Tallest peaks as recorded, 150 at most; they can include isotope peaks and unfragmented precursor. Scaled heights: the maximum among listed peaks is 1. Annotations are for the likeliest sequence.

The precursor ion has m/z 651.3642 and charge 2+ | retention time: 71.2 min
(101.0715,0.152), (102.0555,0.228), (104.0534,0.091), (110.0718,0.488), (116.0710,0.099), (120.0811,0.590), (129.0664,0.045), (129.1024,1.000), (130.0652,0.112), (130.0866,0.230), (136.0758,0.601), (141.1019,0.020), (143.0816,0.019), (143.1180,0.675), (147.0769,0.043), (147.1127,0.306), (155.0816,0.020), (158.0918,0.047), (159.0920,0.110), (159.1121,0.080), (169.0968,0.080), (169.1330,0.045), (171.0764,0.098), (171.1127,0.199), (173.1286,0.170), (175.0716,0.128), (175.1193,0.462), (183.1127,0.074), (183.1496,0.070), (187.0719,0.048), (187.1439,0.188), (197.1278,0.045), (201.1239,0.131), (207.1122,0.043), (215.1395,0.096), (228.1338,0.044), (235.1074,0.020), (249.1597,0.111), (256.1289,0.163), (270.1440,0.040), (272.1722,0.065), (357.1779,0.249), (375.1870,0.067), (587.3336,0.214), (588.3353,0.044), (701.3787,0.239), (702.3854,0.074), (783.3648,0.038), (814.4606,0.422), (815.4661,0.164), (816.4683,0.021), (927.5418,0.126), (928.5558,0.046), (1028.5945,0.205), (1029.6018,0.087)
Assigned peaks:
175.1193 → y(1) +R
587.3336 → y(5)
701.3787 → y(6) +N
814.4606 → y(7) +L
927.5418 → y(8) +I
1028.5945 → y(9) +T
175.0716 → b(2) +SS
375.1870 → b(4) +VT
158.0918 → y(1)-NH3
256.1289 → b(3)-H2O
357.1779 → b(4)-H2O
147.0769 → a(2)
104.0534 → immonium M
588.3353 → y(5) 13C
702.3854 → y(6) 13C
815.4661 → y(7) 13C
816.4683 → y(7) 13C2
1029.6018 → y(9) 13C
Putative peptide: SSVTILNPLAMR
Certainty: 0.99
Modifications: none | Elemental formula: C56H100N16O17S | Theoretical neutral mass: 1300.7173 Da | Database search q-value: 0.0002

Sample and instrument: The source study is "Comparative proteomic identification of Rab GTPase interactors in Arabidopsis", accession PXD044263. The biological source of the sample is Arabidopsis thaliana. Experimental condition: strain: Col-0; material: roots; treatment: naphthyl acetic acid; dose: 5 µM; time: 3 days after treatment (17 days growth); medium: 0.3x Murashige and Skoog, 1% sucrose, liquid; extract: anti-GFP co-immunoprecipitation of crosslinked microsomes. Protease: trypsin. The measurements were made on Q Exactive.